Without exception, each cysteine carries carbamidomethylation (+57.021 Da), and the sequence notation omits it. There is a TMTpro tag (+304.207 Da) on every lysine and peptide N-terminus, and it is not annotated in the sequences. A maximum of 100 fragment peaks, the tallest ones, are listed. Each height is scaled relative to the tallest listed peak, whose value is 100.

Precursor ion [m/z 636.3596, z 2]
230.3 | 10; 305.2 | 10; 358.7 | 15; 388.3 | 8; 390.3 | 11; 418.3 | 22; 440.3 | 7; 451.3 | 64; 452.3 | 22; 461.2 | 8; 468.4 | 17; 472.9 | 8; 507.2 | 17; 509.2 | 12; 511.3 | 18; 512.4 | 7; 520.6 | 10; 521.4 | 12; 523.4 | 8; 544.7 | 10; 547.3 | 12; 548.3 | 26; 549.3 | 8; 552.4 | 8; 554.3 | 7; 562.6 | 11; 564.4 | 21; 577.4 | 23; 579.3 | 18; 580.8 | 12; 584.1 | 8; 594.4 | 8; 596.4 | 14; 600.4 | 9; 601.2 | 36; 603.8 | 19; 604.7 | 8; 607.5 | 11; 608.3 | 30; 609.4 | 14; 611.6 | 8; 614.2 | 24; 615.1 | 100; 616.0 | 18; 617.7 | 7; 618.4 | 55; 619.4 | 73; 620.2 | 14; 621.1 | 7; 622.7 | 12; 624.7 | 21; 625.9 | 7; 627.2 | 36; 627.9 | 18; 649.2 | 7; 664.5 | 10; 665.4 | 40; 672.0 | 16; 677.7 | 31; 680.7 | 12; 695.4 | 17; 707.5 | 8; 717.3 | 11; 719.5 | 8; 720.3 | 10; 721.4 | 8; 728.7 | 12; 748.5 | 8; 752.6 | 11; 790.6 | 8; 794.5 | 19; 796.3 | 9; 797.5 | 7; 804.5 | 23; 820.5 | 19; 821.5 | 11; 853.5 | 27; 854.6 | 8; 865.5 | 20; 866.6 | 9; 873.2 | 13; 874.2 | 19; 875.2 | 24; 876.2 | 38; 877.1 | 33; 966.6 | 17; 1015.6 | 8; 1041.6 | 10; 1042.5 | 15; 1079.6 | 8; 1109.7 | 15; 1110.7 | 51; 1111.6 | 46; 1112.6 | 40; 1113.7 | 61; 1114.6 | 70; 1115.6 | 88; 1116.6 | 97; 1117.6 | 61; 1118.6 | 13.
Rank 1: YQVVATMR
Confidence: 0.90
Not ruled out: nothing close
Modified residues: only the fixed ones | Molecular formula: C50[13C]7H95N13[15N]2O15S | Calculated monoisotopic mass: 1270.7028 Da | Mass error: +1.4 ppm | Bonds covered: 6 of 7 | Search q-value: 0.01 | Source protein: Retinol dehydrogenase 8 (RDH8, Q9NYR8) | Species: Homo sapiens | Neutral mass: 1270.705 Da | Order not shown by the fragments: M7-R8
What each peak is: 440.3 a1; 461.2 y4-17; 468.4 b1; 577.4 y5; 579.3 b2-17; 596.4 b2; 627.2 precursor-18^2+; 695.4 b3; 794.5 b4; 804.5 y7; 865.5 b5; 866.6 b5 isotope; 966.6 b6; 1079.6 b7-18

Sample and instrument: The sample was taken from Homo sapiens. The sample: material: retina (macular punch inferior to fovea); mixed in multiplex: post-mortem interval 12 h and 18 h, 7 donors; fraction: high pH fraction 25% acetonitrile. Proteolysis was carried out with trypsin. Acquired on Orbitrap Eclipse with CID. Low-resolution MS/MS; allow 0.5 m/z on fragment masses.